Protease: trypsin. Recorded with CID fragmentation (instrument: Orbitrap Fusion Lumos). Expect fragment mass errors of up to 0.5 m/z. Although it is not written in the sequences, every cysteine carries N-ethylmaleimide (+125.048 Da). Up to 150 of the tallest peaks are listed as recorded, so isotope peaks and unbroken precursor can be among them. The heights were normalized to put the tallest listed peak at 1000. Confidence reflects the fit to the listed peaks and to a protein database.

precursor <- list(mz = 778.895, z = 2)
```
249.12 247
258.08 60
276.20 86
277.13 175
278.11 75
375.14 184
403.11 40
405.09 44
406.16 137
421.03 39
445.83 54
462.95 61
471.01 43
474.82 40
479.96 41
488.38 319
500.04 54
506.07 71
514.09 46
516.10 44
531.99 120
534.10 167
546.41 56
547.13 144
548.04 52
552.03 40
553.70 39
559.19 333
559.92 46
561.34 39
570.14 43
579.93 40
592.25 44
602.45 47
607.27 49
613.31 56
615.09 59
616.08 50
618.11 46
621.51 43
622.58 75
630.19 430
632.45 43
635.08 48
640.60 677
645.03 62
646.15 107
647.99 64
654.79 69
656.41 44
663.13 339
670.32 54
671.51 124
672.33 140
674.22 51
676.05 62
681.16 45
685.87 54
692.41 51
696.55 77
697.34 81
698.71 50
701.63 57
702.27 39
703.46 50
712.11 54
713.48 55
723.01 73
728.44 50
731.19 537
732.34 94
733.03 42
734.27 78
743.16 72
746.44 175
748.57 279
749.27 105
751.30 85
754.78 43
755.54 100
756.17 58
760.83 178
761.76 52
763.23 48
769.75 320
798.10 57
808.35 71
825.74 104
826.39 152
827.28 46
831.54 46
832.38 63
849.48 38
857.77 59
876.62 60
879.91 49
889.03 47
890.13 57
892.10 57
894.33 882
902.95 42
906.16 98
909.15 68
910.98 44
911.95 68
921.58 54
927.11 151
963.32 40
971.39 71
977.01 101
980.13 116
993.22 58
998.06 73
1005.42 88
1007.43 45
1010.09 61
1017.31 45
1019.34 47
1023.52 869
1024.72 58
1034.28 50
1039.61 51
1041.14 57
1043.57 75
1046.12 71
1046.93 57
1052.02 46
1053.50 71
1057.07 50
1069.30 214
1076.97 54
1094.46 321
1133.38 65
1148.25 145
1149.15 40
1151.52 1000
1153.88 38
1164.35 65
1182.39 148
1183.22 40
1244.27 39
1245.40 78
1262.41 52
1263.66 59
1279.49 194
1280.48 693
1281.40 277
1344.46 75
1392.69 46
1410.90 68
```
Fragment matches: y2 276.20, y3 375.14, y4 488.38, y5 559.19, y6 630.19, y7 731.19, y8 894.33, y9 1023.52, y10 1094.46, y11 1151.52, y12 1280.48, y12²⁺ 640.60, y13²⁺ 697.34, b2 277.13, b3 406.16, b4 462.95, b5 534.10, b6 663.13, b7 826.39, b8 927.11, b10 1069.30, b11 1182.39, y9-H2O 1005.42, b5-H2O 516.10, b11-H2O 1164.35, a2 249.12, a5 506.07, parent-H2O²⁺ 769.75, y7 M+1 732.34, b7 M+1 827.28, b11 M+1 1183.22
ID: YLEGAEYTAALVEK, 0.99
Molecular formula: C71H109N15O24 | Monoisotopic mass: 1555.7770 Da | Measured neutral mass: 1555.775 Da